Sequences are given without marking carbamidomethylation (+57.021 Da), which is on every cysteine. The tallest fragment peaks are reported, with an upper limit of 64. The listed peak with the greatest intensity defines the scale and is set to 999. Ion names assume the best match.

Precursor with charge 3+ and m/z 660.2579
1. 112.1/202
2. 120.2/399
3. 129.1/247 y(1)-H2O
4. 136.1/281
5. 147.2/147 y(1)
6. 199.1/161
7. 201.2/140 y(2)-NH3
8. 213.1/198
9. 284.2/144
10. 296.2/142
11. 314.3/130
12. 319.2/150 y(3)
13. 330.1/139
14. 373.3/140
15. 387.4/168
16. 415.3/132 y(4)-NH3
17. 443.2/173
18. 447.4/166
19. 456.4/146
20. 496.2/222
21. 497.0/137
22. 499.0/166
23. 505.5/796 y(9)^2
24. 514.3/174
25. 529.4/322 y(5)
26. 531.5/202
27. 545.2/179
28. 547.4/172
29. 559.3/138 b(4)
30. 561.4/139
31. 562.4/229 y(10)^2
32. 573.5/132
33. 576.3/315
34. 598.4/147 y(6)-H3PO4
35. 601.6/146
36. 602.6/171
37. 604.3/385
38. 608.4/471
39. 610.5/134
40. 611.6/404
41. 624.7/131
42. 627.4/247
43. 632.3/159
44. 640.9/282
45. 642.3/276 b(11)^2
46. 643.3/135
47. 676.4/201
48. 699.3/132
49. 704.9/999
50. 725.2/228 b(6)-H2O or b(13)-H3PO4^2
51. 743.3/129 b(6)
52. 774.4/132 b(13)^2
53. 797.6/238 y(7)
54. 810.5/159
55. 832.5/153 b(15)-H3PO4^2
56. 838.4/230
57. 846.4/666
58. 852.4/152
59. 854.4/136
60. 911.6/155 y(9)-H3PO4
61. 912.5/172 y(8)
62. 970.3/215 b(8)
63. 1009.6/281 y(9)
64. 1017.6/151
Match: S[Phospho]HSS[Phospho]PSLNPDTS[Phospho]PITAK 50%; SHS[Phospho]S[Phospho]PSLNPDTS[Phospho]PITAK 15%; S[Phospho]HS[Phospho]SPSLNPDTS[Phospho]PITAK 10%; S[Phospho]HSSPS[Phospho]LNPDTS[Phospho]PITAK 10%
Protein match: PH and SEC7 domain-containing protein 3 (PSD3, Q9NYI0); Position in protein: 1009-1025

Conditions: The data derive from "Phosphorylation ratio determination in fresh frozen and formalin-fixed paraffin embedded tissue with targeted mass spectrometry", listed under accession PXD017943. Species of origin: Homo sapiens. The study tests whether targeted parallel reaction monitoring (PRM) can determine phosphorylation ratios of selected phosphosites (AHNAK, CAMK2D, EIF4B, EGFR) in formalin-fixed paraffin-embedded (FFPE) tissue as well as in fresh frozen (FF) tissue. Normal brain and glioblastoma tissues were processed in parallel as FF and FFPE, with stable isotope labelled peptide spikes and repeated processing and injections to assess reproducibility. Recorded for this sample: material: fresh frozen brain tissue; clinical group: normal brain. Measured on Orbitrap Fusion Lumos. Fragment masses are of low resolution, good to about 0.5 m/z.